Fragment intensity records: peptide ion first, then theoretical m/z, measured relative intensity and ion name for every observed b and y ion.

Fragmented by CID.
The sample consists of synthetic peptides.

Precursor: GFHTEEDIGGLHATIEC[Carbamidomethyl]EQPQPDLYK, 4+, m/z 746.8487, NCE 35
Mz 310.176 Int 3 = y2
Mz 318.174 Int 1 = y5++
Mz 342.156 Int 1 = b3
Mz 351.148 Int 1 = b6++
Mz 382.203 Int 1 = y6++
Mz 423.260 Int 3 = y3
Mz 430.729 Int 43 = y7++
Mz 431.867 Int 2 = b12+++
Mz 443.204 Int 1 = b4
Mz 455.546 Int 1 = b13+++
Mz 465.204 Int 3 = b8++
Mz 489.228 Int 2 = b14+++
Mz 493.714 Int 1 = b9++
Mz 494.759 Int 4 = y8++
Mz 522.225 Int 1 = b10++
Mz 538.287 Int 2 = y4
Mz 559.280 Int 1 = y9++
Mz 569.937 Int 6 = b16+++
Mz 572.246 Int 1 = b5
Mz 610.289 Int 1 = y15+++
Mz 623.281 Int 5 = b17+++
Mz 635.340 Int 30 = y5
Mz 639.295 Int 2 = y10++
Mz 647.297 Int 4 = b12++
Mz 666.295 Int 11 = b18+++
Mz 666.991 Int 5 = y17+++
Mz 682.815 Int 4 = b13++
Mz 685.998 Int 4 = y18+++
Mz 701.289 Int 2 = b6
Mz 703.816 Int 6 = y11++
Mz 708.981 Int 23 = b19+++
Mz 723.693 Int 2 = y19+++
Mz 733.339 Int 12 = b14++
Mz 760.359 Int 1 = y12++
Mz 763.398 Int 2 = y6
Mz 784.018 Int 5 = b21+++
Mz 789.881 Int 43 = b15++
Mz 816.316 Int 2 = b7
Mz 816.369 Int 2 = b22+++
Mz 846.401 Int 1 = y14++
Mz 854.402 Int 86 = b16++
Mz 854.712 Int 86 = b23+++
Mz 860.451 Int 100 = y7
Mz 881.746 Int 3 = y23+++
Mz 892.406 Int 17 = b24+++
Mz 914.930 Int 2 = y15++
Mz 929.400 Int 3 = b8
Mz 934.418 Int 43 = b17++
Mz 946.761 Int 16 = b25+++
Mz 971.472 Int 4 = y16++
Mz 976.455 Int 1 = y25+++
Mz 986.421 Int 1 = b9
Mz 988.510 Int 4 = y8
Mz 998.939 Int 25 = b18++
Mz 999.983 Int 9 = y17++
Mz 1028.494 Int 1 = y18++
Mz 1043.443 Int 1 = b10
Mz 1062.968 Int 82 = b19++
Mz 1111.495 Int 1 = b20++
Mz 1117.552 Int 1 = y9
Mz 1156.527 Int 1 = b11
Mz 1175.524 Int 5 = b21++
Mz 1207.071 Int 1 = y21++
Mz 1271.592 Int 1 = y22++
Mz 1277.583 Int 1 = y10
Mz 1281.564 Int 1 = b23++
Mz 1293.586 Int 1 = b12
Mz 1322.116 Int 1 = y23++
Mz 1364.623 Int 1 = b13
Mz 1465.671 Int 1 = b14
Mz 1578.755 Int 1 = b15
Mz 1707.797 Int 1 = b16

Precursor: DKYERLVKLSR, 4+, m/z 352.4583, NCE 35
Mz 168.448 Int 1 = y4+++
Mz 175.119 Int 12 = y1
Mz 188.121 Int 11 = y3++
Mz 201.471 Int 7 = y5+++
Mz 204.100 Int 1 = b3++
Mz 231.450 Int 1 = b5+++
Mz 239.166 Int 2 = y6+++
Mz 244.129 Int 5 = b2
Mz 252.169 Int 6 = y4++
Mz 262.151 Int 32 = y2
Mz 269.145 Int 1 = b6+++
Mz 291.199 Int 22 = y7+++
Mz 302.168 Int 4 = b7+++
Mz 334.214 Int 27 = y8+++
Mz 358.245 Int 3 = y6++
Mz 375.235 Int 22 = y3
Mz 382.561 Int 14 = b9+++
Mz 388.568 Int 100 = y9+++
Mz 403.214 Int 10 = b6++
Mz 407.193 Int 3 = b3
Mz 411.571 Int 6 = b10+++
Mz 431.266 Int 13 = y10+++
Mz 436.295 Int 58 = y7++
Mz 452.748 Int 7 = b7++
Mz 500.817 Int 4 = y8++
Mz 503.330 Int 4 = y4
Mz 516.795 Int 12 = b8++
Mz 536.235 Int 1 = b4
Mz 573.338 Int 1 = b9++
Mz 582.348 Int 1 = y9++
Mz 602.398 Int 1 = y5
Mz 616.854 Int 1 = b10++
Mz 646.396 Int 1 = y10++
Mz 692.336 Int 1 = b5
Mz 715.482 Int 1 = y6
Mz 805.420 Int 1 = b6
Mz 904.489 Int 1 = b7

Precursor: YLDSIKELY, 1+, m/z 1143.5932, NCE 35
Mz 392.182 Int 2 = b3
Mz 424.208 Int 1 = y3
Mz 479.214 Int 3 = b4
Mz 552.303 Int 11 = y4
Mz 592.298 Int 7 = b5
Mz 665.387 Int 2 = y5
Mz 720.393 Int 5 = b6
Mz 752.419 Int 6 = y6
Mz 849.435 Int 39 = b7
Mz 867.446 Int 3 = y7
Mz 962.519 Int 100 = b8
Mz 980.530 Int 1 = y8

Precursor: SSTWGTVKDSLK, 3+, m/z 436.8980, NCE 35
Mz 147.113 Int 4 = y1
Mz 175.071 Int 9 = b2
Mz 231.632 Int 1 = y4++
Mz 260.197 Int 1 = y2
Mz 276.119 Int 1 = b3
Mz 345.213 Int 1 = y6++
Mz 347.229 Int 2 = y3
Mz 424.219 Int 4 = b8++
Mz 424.248 Int 4 = y8++
Mz 462.198 Int 1 = b4
Mz 462.256 Int 1 = y4
Mz 481.733 Int 2 = b9++
Mz 517.287 Int 23 = y9++
Mz 519.220 Int 1 = b5
Mz 525.249 Int 2 = b10++
Mz 567.811 Int 100 = y10++
Mz 581.791 Int 1 = b11++
Mz 590.351 Int 2 = y5
Mz 611.327 Int 10 = y11++
Mz 620.267 Int 1 = b6
Mz 689.419 Int 1 = y6
Mz 719.336 Int 1 = b7
Mz 790.467 Int 1 = y7
Mz 847.431 Int 1 = b8
Mz 847.488 Int 1 = y8
Mz 962.458 Int 1 = b9
Mz 1033.568 Int 1 = y9
Mz 1049.490 Int 1 = b10

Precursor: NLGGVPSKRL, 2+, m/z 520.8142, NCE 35
Mz 228.134 Int 13 = b2
Mz 285.156 Int 3 = b3
Mz 288.203 Int 2 = y2
Mz 300.695 Int 8 = y5++
Mz 342.177 Int 12 = b4
Mz 377.216 Int 1 = b8++
Mz 378.740 Int 2 = y7++
Mz 407.251 Int 51 = y8++
Mz 416.298 Int 1 = y3
Mz 441.246 Int 17 = b5
Mz 455.267 Int 39 = b9++
Mz 503.330 Int 26 = y4
Mz 538.298 Int 1 = b6
Mz 600.383 Int 100 = y5
Mz 625.330 Int 1 = b7
Mz 699.451 Int 5 = y6
Mz 753.425 Int 1 = b8
Mz 756.473 Int 10 = y7
Mz 813.494 Int 46 = y8
Mz 909.526 Int 6 = b9
Mz 926.578 Int 1 = y9

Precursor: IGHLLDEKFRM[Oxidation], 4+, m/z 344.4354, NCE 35
Mz 166.053 Int 1 = y1
Mz 199.777 Int 1 = y4+++
Mz 242.792 Int 1 = y5+++
Mz 267.674 Int 2 = b5++
Mz 281.134 Int 1 = y6+++
Mz 302.840 Int 3 = b8+++
Mz 351.862 Int 1 = b9+++
Mz 389.708 Int 2 = b7++
Mz 403.896 Int 3 = b10+++
Mz 421.197 Int 100 = y6++
Mz 421.217 Int 100 = y10+++
Mz 421.256 Int 100 = b4
Mz 453.756 Int 1 = b8++
Mz 469.223 Int 23 = y3
Mz 477.739 Int 23 = y7++
Mz 527.290 Int 1 = b9++
Mz 534.340 Int 55 = b5
Mz 597.318 Int 1 = y4
Mz 602.811 Int 1 = y9++
Mz 605.341 Int 1 = b10++
Mz 631.322 Int 1 = y10++
Mz 649.367 Int 3 = b6
Mz 726.360 Int 1 = y5
Mz 778.409 Int 1 = b7
Mz 841.387 Int 1 = y6
Mz 954.471 Int 1 = y7
Mz 1067.555 Int 1 = y8

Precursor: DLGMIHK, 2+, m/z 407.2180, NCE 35
Mz 147.113 Int 4 = y1
Mz 229.118 Int 17 = b2
Mz 264.652 Int 1 = y4++
Mz 284.172 Int 3 = y2
Mz 286.140 Int 8 = b3
Mz 293.163 Int 6 = y5++
Mz 334.165 Int 1 = b6++
Mz 349.705 Int 45 = y6++
Mz 397.256 Int 9 = y3
Mz 417.180 Int 2 = b4
Mz 528.296 Int 6 = y4
Mz 530.264 Int 2 = b5
Mz 585.318 Int 100 = y5
Mz 667.323 Int 11 = b6
Mz 698.402 Int 1 = y6

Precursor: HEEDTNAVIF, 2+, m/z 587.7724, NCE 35
Mz 166.086 Int 1 = y1
Mz 267.109 Int 1 = b2
Mz 279.170 Int 12 = y2
Mz 306.617 Int 1 = b5++
Mz 378.239 Int 1 = y3
Mz 396.151 Int 1 = b3
Mz 399.157 Int 1 = b7++
Mz 448.691 Int 20 = b8++
Mz 505.233 Int 100 = b9++
Mz 511.178 Int 1 = b4
Mz 563.319 Int 1 = y5
Mz 612.226 Int 1 = b5
Mz 664.366 Int 1 = y6
Mz 726.269 Int 1 = b6
Mz 779.393 Int 3 = y7
Mz 797.306 Int 3 = b7
Mz 896.374 Int 36 = b8
Mz 908.436 Int 1 = y8
Mz 1009.458 Int 6 = b9
Mz 1037.479 Int 1 = y9

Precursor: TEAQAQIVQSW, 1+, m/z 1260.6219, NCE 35
Mz 420.188 Int 2 = y3
Mz 430.193 Int 4 = b4
Mz 501.230 Int 7 = b5
Mz 519.256 Int 1 = y4
Mz 629.289 Int 14 = b6
Mz 632.340 Int 3 = y5
Mz 742.373 Int 67 = b7
Mz 760.399 Int 12 = y6
Mz 831.436 Int 8 = y7
Mz 841.441 Int 81 = b8
Mz 959.495 Int 6 = y8
Mz 969.500 Int 59 = b9
Mz 1030.532 Int 12 = y9
Mz 1056.532 Int 100 = b10
Mz 1159.574 Int 1 = y10

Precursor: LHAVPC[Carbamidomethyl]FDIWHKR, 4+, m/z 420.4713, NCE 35
Mz 147.429 Int 1 = y3+++
Mz 152.111 Int 1 = y2++
Mz 175.119 Int 3 = y1
Mz 209.456 Int 1 = y4+++
Mz 211.132 Int 1 = b4++
Mz 220.640 Int 2 = y3++
Mz 247.150 Int 1 = y5+++
Mz 251.150 Int 6 = b2
Mz 259.658 Int 4 = b5++
Mz 285.493 Int 1 = y6+++
Mz 303.214 Int 3 = y2
Mz 313.680 Int 4 = y4++
Mz 322.187 Int 24 = b3
Mz 334.515 Int 8 = y7+++
Mz 339.673 Int 26 = b6++
Mz 370.222 Int 21 = y5++
Mz 413.207 Int 7 = b7++
Mz 427.735 Int 14 = y6++
Mz 440.273 Int 7 = y3
Mz 453.233 Int 2 = y10+++
Mz 459.557 Int 1 = b11+++
Mz 470.721 Int 1 = b8++
Mz 476.912 Int 1 = y11+++
Mz 501.269 Int 100 = y7++
Mz 502.255 Int 69 = b12+++
Mz 518.309 Int 6 = b5
Mz 522.598 Int 2 = y12+++
Mz 527.263 Int 1 = b9++
Mz 581.285 Int 29 = y8++
Mz 620.303 Int 1 = b10++
Mz 626.352 Int 3 = y4
Mz 629.811 Int 13 = y9++
Mz 678.339 Int 6 = b6
Mz 679.345 Int 3 = y10++
Mz 688.832 Int 1 = b11++
Mz 739.436 Int 1 = y5
Mz 783.393 Int 1 = y12++
Mz 825.408 Int 1 = b7
Mz 854.463 Int 1 = y6
Mz 940.435 Int 1 = b8